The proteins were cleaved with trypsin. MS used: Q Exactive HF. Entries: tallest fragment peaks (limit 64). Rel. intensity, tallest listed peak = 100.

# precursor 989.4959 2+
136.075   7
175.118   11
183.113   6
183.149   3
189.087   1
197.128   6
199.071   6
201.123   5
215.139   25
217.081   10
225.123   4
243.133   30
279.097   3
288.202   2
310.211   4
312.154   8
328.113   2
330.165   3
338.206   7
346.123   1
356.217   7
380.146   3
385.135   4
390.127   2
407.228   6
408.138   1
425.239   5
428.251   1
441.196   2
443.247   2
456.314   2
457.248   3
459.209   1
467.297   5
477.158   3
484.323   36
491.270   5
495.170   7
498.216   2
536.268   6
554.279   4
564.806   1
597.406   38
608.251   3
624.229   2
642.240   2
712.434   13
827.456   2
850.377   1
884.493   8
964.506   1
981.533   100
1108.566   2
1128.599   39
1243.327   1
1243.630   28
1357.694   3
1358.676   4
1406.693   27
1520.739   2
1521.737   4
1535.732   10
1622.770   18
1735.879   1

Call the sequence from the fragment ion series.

Neutral precursor mass: 1976.977 Da, from m/z 989.4959 at charge 2+.

y series (read from the C-terminus; start 19.018, water plus a proton):
y1 175.118: +156.100 = R
y2 288.202: +113.084 = L/I
y4 484.323: +196.121 = a gap, perhaps P + V
y5 597.406: +113.083 = L/I
y6 712.434: +115.028 = D
y7 827.456: +115.022 = D
y9 981.533: +154.077 = a gap, perhaps G + P
y10 1128.599: +147.066 = F
y11 1243.630: +115.031 = D
y12 1406.693: +163.063 = Y
y13 1535.732: +129.039 = E
y14 1622.770: +87.038 = S
Difference between MH+ and the last y ion: 355.21 = a stretch of undetermined residues

With a proton (1.007) as the starting point, the b ladder from the N-terminus reads:
b2 243.133: +242.126 = a gap, perhaps E + L/I, or K + N
b3 356.217: +113.084 = L/I
b4 443.247: +87.030 = S
b 850.377: +407.130 = a stretch of undetermined residues

Putting the steps together: [gap 242.126]LSEYDF[gap 154.077]DDL[gap 196.121]LR. This is not a full sequence. Read L as L or I.

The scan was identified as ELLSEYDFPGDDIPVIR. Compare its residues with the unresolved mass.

242.126 Da is EL, whose residues add up to 242.127.
154.077 Da is PG, whose residues add up to 154.074.
196.121 Da is PV, whose residues add up to 196.121.
Calculated mass 1976.973 Da; observed 1976.977 Da.

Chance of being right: 99%
Interpreted peaks: 175.118 = y1 +R | 288.202 = y2 +I | 484.323 = y4 +PV | 597.406 = y5 +I | 712.434 = y6 +D | 827.456 = y7 +D | 981.533 = y9 +PG | 491.270 = y9(2+) | 1128.599 = y10 +F | 564.806 = y10(2+) | 1243.630 = y11 +D | 1406.693 = y12 +Y | 1535.732 = y13 +E | 1622.770 = y14 +S | 243.133 = b2 +EL | 356.217 = b3 +L | 443.247 = b4 +S | 850.377 = b7 +EYD | 467.297 = y4-17 | 964.506 = y9-17 | 225.123 = b2-18 | 338.206 = b3-18 | 425.239 = b4-18 | 554.279 = b5-18 | 215.139 = a2 | 183.113 = internal LS-18 | 189.087 = internal SE-28 | 197.128 = internal PV | 199.071 = internal SE-18 | 201.123 = internal LS | 217.081 = internal SE | 279.097 = internal YD | 310.211 = internal IPV | 312.154 = internal LSE-18 | 330.165 = internal LSE | 380.146 = internal SEY | 385.135 = internal PGDD | 390.127 = internal EYD-18 | 408.138 = internal EYD | 441.196 = internal DDIP | 495.170 = internal SEYD | 498.216 = internal PGDDI | 136.075 = imm(Y)